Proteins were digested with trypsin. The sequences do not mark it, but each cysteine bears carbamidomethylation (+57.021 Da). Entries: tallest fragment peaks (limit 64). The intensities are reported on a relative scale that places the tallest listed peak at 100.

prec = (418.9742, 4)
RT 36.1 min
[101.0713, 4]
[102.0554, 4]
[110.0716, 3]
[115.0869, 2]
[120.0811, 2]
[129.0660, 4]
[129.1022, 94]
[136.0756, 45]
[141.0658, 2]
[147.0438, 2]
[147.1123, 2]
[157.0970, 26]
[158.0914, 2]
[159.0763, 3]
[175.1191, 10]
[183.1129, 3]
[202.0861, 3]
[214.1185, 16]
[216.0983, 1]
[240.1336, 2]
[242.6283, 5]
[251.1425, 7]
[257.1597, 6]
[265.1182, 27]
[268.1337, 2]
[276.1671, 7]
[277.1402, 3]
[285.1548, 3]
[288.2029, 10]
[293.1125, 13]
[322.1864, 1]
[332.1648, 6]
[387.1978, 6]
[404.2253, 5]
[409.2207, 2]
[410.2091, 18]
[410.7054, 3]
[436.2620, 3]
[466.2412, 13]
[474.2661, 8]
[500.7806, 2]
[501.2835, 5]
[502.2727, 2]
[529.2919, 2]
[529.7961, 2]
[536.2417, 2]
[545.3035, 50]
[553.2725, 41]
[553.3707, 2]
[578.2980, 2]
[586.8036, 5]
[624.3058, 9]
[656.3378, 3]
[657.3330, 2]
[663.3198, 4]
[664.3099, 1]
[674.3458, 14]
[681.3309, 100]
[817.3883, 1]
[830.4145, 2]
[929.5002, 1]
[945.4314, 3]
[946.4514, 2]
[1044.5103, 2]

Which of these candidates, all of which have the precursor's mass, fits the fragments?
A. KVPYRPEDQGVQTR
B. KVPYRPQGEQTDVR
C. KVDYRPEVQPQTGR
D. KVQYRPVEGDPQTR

Choose D, KVQYRPVEGDPQTR. Looking at matched b and y ions, we get 3 for A, 1 for B, 1 for C and 9 for D.

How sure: 0.98
Explained peaks:
Y immonium 136.0756
y(1) 175.1191
y(4)^2 251.1425
y(2) 276.1671
y(3)-17 387.1978
y(4)-17^2 242.6283
b(10)^2 586.8036
y(3) 404.2253
y(4) 501.2835
E immonium 102.0554
Q immonium 101.0713
b(7)^2 436.2620
y(1)-17 158.0914
b(9)^2 iso1 529.7961
b(9)^2 529.2919
b(4)-17 502.2727
b(8)^2 500.7806
b(10)-17^2 578.2980
Another precursor seems to contribute: GVGASGSFR, 2+, precursor 419.21. Ions: b(2) 157.0970, b(3) 214.1185, b(4) 285.1548, y(2) 322.1864, y(3) 409.2207, y(4) 466.2412, y(5) 553.2725, y(6) 624.3058, y(7) 681.3309